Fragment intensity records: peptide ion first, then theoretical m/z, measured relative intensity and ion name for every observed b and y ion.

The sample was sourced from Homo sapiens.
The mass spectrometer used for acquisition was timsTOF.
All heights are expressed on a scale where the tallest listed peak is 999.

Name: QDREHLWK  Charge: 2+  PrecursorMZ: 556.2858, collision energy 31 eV
333.192	533	y2
400.194	801	b3
446.276	461	y3
529.237	714	b4
583.335	428	y4
666.295	796	b5
712.378	181	y5
779.379	999	b6
965.459	252	b7
983.506	489	y7

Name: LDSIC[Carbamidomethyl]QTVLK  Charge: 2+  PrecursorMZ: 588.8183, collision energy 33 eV
229.118	727	b2
316.150	719	b3
748.402	999	y6
861.486	631	y7
948.518	333	y8
1063.545	412	y9

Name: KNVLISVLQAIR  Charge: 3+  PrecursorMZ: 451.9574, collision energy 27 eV
342.214	218	b3
359.240	999	y3
487.299	884	y4
600.383	700	y5
655.414	781	b6
699.451	574	y6
754.482	390	b7
786.483	758	y7
867.566	850	b8

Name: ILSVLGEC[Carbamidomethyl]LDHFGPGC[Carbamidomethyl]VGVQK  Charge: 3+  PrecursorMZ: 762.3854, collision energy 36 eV
227.175	512	b2
314.207	585	b3
413.276	621	b4
422.721	579	y8++
431.261	347	y4
526.360	688	b5
530.330	231	y5
593.295	609	y11++
690.360	390	y6
707.351	999	y13++
787.366	396	y14++
798.398	487	b15++
844.435	61	y8
851.887	390	y15++
872.455	432	b8
880.398	548	y16++
901.456	274	y9
936.940	487	y17++
986.474	487	y18++
1029.990	548	y19++
1048.524	165	y10
1070.022	475	b20++
1086.532	372	y20++

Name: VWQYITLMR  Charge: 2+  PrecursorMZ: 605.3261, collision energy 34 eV
286.155	823	b2
414.214	488	b3
419.243	224	y3
520.291	248	y4
577.277	320	b4
633.375	360	y5
796.439	999	y6
924.497	735	y7
1110.576	208	y8

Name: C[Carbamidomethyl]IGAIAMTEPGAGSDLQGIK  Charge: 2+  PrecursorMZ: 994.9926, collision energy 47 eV
331.143	601	b3
402.181	418	b4
515.265	122	b5
586.302	398	b6
717.342	693	b7
817.441	724	y8
945.500	367	y10
947.432	999	b9
1042.553	754	y11
1171.595	479	y12
1272.643	275	y13
1474.721	469	y15

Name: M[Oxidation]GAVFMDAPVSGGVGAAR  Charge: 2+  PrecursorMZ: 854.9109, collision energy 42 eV
276.101	336	b3
375.170	644	b4
522.238	93	b5
653.279	280	b6
674.358	999	y8
768.305	952	b7
773.426	541	y9
839.343	738	b8
870.479	738	y10
941.516	168	y11
1056.543	243	y12
1187.584	215	y13
1334.652	84	y14
1433.721	588	y15

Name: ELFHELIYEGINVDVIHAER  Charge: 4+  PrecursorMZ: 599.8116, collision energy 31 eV
375.199	320	y3
420.222	640	y7++
469.756	686	y8++
512.258	534	y4
526.778	564	y9++
527.261	297	b4
625.342	503	y5
656.304	579	b5
676.352	435	y12++
724.410	145	y6
769.388	999	b6
839.437	724	y7
882.472	236	b7
886.449	305	b15++
938.505	511	y8
1045.535	69	b8
1052.548	313	y9
1165.632	397	y10
1222.654	610	y11